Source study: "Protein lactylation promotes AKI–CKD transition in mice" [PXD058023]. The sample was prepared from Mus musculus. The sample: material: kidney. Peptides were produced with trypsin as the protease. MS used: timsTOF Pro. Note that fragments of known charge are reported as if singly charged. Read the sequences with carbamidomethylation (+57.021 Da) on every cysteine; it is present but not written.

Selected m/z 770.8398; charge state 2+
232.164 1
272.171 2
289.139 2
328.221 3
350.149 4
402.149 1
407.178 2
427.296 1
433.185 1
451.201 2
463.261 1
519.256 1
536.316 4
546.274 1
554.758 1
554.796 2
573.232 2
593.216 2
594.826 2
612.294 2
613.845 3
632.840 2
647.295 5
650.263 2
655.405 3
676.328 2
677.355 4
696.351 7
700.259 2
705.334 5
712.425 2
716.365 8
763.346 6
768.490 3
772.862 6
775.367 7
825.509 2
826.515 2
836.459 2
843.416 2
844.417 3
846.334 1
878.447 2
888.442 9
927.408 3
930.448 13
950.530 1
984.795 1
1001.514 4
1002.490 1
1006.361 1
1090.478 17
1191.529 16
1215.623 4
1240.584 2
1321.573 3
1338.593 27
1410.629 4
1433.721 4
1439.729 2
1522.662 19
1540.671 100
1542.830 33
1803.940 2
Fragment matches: y3 +K(+86.04)FR at 536.316 | y4 +C at 696.351 | y5 +F at 843.416 | y6 +S at 930.448 | y7 +C at 1090.478 | y8 +T at 1191.529 | y9 +F at 1338.593 | b3 +MAF at 350.149 | b4 +T at 451.201 | y9-NH3 at 1321.573 | b4-H2O at 433.185 | b5-H2O at 593.216 | prec at 1540.671
Likeliest peptide: MAFTCSFCK(+86.04)FR (fairly confident)
Formula: C68H101N17O18S3
Calculated mass: 1539.6673 Da
Error: -1.4 ppm
Measured neutral mass: 1539.665 Da
Stretches of unproven order: M1-A2, K9-R11